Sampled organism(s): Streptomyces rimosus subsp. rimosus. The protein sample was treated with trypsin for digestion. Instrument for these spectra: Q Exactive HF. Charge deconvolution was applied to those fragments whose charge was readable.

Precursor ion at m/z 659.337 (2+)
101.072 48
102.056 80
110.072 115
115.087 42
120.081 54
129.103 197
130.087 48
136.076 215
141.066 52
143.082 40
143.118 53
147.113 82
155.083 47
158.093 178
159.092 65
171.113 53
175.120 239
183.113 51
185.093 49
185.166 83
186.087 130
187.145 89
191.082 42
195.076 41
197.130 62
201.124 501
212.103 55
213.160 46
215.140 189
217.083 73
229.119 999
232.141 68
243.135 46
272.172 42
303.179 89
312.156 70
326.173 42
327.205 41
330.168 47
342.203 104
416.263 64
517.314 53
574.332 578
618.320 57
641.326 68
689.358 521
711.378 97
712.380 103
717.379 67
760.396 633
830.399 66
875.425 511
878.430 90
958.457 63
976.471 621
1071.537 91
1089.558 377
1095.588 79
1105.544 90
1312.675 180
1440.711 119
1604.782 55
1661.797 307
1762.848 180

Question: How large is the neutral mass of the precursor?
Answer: Computed: 1316.659 Da. Method: (m/z − 1.00728) × 2.

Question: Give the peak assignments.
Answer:
102.056 immonium E
158.093 y(1)-NH3
175.120 y(1)
187.145 internal LT-CO
197.130 internal LT-H2O
201.124 a(2)
215.140 internal LT
217.083 internal TD
229.119 b(2)
232.141 y(2)
243.135 internal EL
303.179 y(3)
312.156 internal LTD-H2O
330.168 internal LTD
342.203 b(3)
416.263 y(4)
517.314 y(5)
574.332 y(6)
689.358 y(7)
760.396 y(8)
875.425 y(9)
958.457 y(10)-H2O
976.471 y(10)
1071.537 y(11)-H2O
1089.558 y(11)

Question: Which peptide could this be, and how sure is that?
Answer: {"VELTDAN(deam)GTLAGR": "99%"}

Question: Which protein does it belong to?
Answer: Styrene monooxygenase StyA (styA1, A0ABY3YZ84), residues 267 to 279.

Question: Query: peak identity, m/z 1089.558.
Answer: m/z 1089.558 represents y(11), namely the last 11 residues (LTDANGTLAGR), charge 1+.

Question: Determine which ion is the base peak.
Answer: The peak at m/z 229.119 is b(2): the first 2 residues (VE), charge 1+.